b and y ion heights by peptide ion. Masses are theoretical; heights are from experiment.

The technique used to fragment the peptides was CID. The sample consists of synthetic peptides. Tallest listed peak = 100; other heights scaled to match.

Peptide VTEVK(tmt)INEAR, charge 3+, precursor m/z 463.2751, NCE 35
175.119   7 y1+
201.123   17 b2+
246.156   10 y2+
301.666   3 y5++
330.166   10 b3+
375.199   13 y3+
393.750   38 b5++
429.234   12 b4+
450.292   29 b6++
480.295   44 y6++
489.242   44 y4+
507.313   10 b7++
529.830   34 y7++
571.835   7 b8++
594.351   100 y8++
602.326   38 y5+
607.353   9 b9++
644.875   54 y9++

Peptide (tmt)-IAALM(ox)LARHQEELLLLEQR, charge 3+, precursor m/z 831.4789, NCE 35
303.178   40 y2+
740.419   20 b11++
804.940   100 b12++
817.952   20 y13++
861.482   20 b13++
884.556   20 y7+
918.024   40 b14++
974.566   20 b15++
1013.599   20 y8+
1075.591   40 y18++
1095.630   40 b17++
1159.659   20 b18++

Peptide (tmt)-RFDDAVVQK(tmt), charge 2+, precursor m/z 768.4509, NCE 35
376.276   30 y1+
386.271   15 b1+
387.258   2 y5++
444.771   3 y6++
504.334   24 y2+
516.787   1 b7++
533.340   5 b2+
580.817   3 b8++
603.403   31 y3+
648.367   100 b3+
702.471   11 y4+
763.394   29 b4+
773.508   53 y5+
834.431   5 b5+
888.535   64 y6+
933.499   11 b6+
1003.562   6 y7+
1032.568   10 b7+
1150.631   12 y8+
1160.626   16 b8+

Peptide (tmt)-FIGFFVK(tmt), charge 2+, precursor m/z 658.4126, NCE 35
376.276   54 y1+
377.239   91 b1+
413.755   5 y5++
475.344   31 y2+
490.323   55 b2+
547.344   33 b3+
622.413   46 y3+
694.413   31 b4+
769.481   25 y4+
826.502   100 y5+
841.481   34 b5+
939.586   71 y6+
940.549   70 b6+

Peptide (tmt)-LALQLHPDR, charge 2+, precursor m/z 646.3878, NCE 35
262.632   4 y4++
290.146   3 y2+
343.254   34 b1+
383.204   1 y6++
387.199   38 y3+
414.291   39 b2+
439.746   10 y7++
453.292   14 b6++
475.264   7 y8++
501.819   7 b7++
524.258   32 y4+
527.375   32 b3+
559.332   24 b8++
637.342   100 y5+
655.434   54 b4+
765.400   26 y6+
768.518   91 b5+
878.484   48 y7+
905.577   85 b6+
949.521   68 y8+
1002.630   3 b7+
1117.657   97 b8+

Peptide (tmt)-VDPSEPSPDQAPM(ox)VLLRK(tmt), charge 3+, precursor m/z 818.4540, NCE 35
444.266   54 b2+
551.354   4 y7++
650.902   27 y9++
757.393   23 b5+
758.545   4 y4+
848.984   23 y13++
941.478   4 b7+
1005.548   100 y16++
1063.062   8 y17++
1101.702   4 y7+
1153.557   19 b9+
1352.653   4 b11+

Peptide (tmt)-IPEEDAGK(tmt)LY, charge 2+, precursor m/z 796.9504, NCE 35
343.254   33 b1+
569.350   5 b3+
625.827   6 y9++
649.871   16 b8++
652.423   2 y3+
698.392   4 b4+
706.414   28 b9++
709.445   5 y4+
780.482   28 y5+
813.419   21 b5+
884.456   2 b6+
895.509   7 y6+
1024.551   8 y7+
1153.594   1 y8+
1250.647   100 y9+

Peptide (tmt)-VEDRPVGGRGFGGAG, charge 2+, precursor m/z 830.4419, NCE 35
329.239   7 b1+
458.281   20 b2+
465.209   1 y6+
520.290   2 b8++
544.291   64 y12++
573.308   100 b3+
598.341   13 b9++
601.805   24 y13++
621.310   3 y7+
626.852   2 b10++
666.326   2 y14++
678.332   7 y8+
700.386   3 b11++
729.409   18 b4+
735.353   9 y9+
757.407   8 b13++
792.926   9 b14++
834.422   1 y10+
925.530   3 b6+
931.474   48 y11+
982.552   2 b7+
1039.573   3 b8+
1087.576   64 y12+
1202.603   10 y13+

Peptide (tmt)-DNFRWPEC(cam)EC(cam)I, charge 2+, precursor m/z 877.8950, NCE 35
292.133   4 y2+
345.197   33 b1+
459.240   11 b2+
474.748   2 b5++
523.274   5 b6++
575.244   1 y8++
581.206   5 y4+
587.796   57 b7++
606.308   11 b3+
648.779   1 y9++
667.811   23 b8++
705.800   2 y10++
710.248   1 y5+
732.332   99 b9++
762.410   45 b4+
807.301   46 y6+
812.348   100 b10++
948.489   31 b5+
993.380   34 y7+
1045.542   3 b6+
1149.482   12 y8+
1174.584   18 b7+
1296.550   13 y9+
1334.615   2 b8+
1410.593   45 y10+
1463.657   11 b9+

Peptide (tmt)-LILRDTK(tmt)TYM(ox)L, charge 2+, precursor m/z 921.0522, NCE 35
343.254   7 b1+
456.338   11 b2+
501.281   3 y6++
543.248   1 y4+
558.794   3 y7++
569.422   4 b3+
636.845   4 y8++
649.932   14 b7++
693.387   19 y9++
700.456   19 b8++
725.523   15 b4+
749.929   28 y10++
781.987   79 b9++
840.550   100 b5+
855.505   90 b10++
900.506   22 y5+
941.598   3 b6+
1001.554   47 y6+
1116.581   12 y7+
1272.682   3 y8+
1298.856   3 b7+
1385.766   3 y9+
1399.904   4 b8+
1498.850   11 y10+
1562.967   6 b9+

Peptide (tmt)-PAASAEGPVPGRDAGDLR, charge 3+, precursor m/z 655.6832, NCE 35
230.629   1 y4++
288.203   39 y2+
398.260   1 b2+
469.297   1 b3+
531.289   5 y5+
605.320   16 y12++
627.366   2 b5+
646.315   2 y6+
669.842   3 y13++
717.881   8 b13++
748.876   1 y15++
756.409   13 b6+
784.395   1 y16++
813.430   2 b7+
839.423   100 b16++
895.965   3 b17++
1009.552   3 b9+

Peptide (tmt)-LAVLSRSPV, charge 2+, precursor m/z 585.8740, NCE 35
215.139   15 y2+
229.640   2 y4++
302.171   5 y3+
329.698   4 y6++
343.254   28 b1+
414.291   32 b2+
435.292   100 b6++
458.272   4 y4+
478.808   69 b7++
513.360   36 b3+
527.335   20 b8++
545.304   11 y5+
626.444   25 b4+
658.388   23 y6+
713.476   13 b5+
757.457   23 y7+
828.494   56 y8+
869.577   5 b6+
956.609   3 b7+

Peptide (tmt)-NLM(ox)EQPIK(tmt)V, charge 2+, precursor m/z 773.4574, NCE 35
344.213   14 b1+
457.297   29 b2+
475.344   29 y2+
685.481   86 y4+
714.918   86 b8++
733.375   100 b4+
813.540   29 y5+
861.434   43 b5+
942.582   14 y6+
1071.571   14 b7+

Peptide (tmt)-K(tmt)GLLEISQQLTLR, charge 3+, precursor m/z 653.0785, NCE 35
288.203   2 y2+
294.218   4 b1++
322.728   11 b2++
379.270   36 b3++
389.251   6 y3+
435.812   28 b4++
479.788   1 y8++
500.334   100 b5++
502.335   9 y4+
556.876   36 b6++
587.428   3 b1+
600.392   30 b7++
630.393   14 y5+
644.450   4 b2+
664.421   17 b8++
685.904   1 y12++
728.450   28 b9++
757.534   4 b3+
758.452   13 y6+
784.992   11 b10++
835.516   13 b11++
845.484   39 y7+
870.618   4 b4+
892.058   14 b12++
958.568   25 y8+
999.660   6 b5+
1087.611   16 y9+
1112.744   3 b6+
1199.776   2 b7+
1200.695   11 y10+
1313.779   1 y11+
1327.835   1 b8+
1370.800   4 y12+